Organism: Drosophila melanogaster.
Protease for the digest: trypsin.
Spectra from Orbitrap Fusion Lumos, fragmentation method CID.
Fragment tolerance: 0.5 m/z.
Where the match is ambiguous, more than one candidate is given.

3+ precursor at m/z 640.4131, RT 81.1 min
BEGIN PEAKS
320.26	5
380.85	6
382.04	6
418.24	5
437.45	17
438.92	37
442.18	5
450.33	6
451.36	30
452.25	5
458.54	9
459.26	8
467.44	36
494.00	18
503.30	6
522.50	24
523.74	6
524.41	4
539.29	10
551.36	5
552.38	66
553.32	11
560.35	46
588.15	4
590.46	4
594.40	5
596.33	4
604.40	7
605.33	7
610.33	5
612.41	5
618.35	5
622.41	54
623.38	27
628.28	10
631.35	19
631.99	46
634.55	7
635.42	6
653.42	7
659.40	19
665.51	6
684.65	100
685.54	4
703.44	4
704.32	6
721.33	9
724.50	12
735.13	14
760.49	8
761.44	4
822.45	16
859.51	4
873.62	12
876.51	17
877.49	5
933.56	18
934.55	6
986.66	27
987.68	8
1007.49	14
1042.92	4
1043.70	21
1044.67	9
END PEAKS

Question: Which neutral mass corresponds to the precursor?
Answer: M = (m/z − 1.00728) × 3 = 1918.217 Da.

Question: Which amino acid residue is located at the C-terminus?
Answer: Lysine, written K.

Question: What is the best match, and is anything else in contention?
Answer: [+304.2071]-TVVVGLIGPNITK[+304.2071]
Confidence: 99%

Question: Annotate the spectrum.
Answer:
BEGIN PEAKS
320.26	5 ?
380.85	6 ?
382.04	6 ?
418.24	5 ?
437.45	17 b6++
438.92	37 y5++
442.18	5 ?
450.33	6 ?
451.36	30 y1
452.25	5 y1 isotope
458.54	9 y6-H2O++
459.26	8 ?
467.44	36 y6++
494.00	18 b7++
503.30	6 ?
522.50	24 b8++
523.74	6 ?
524.41	4 ?
539.29	10 ?
551.36	5 ?
552.38	66 y2
553.32	11 y2 isotope
560.35	46 ?
588.15	4 ?
590.46	4 ?
594.40	5 ?
596.33	4 ?
604.40	7 b3
605.33	7 ?
610.33	5 ?
612.41	5 ?
618.35	5 ?
622.41	54 ?
623.38	27 ?
628.28	10 b10++
631.35	19 ?
631.99	46 ?
634.55	7 ?
635.42	6 ?
653.42	7 ?
659.40	19 ?
665.51	6 y3
684.65	100 b11++
685.54	4 ?
703.44	4 b4
704.32	6 ?
721.33	9 ?
724.50	12 ?
735.13	14 b12++
760.49	8 b5
761.44	4 ?
822.45	16 ?
859.51	4 y5-NH3
873.62	12 b6
876.51	17 y5
877.49	5 y5 isotope
933.56	18 y6
934.55	6 y6 isotope
986.66	27 b7
987.68	8 b7 isotope
1007.49	14 ?
1042.92	4 ?
1043.70	21 b8
1044.67	9 b8 isotope
END PEAKS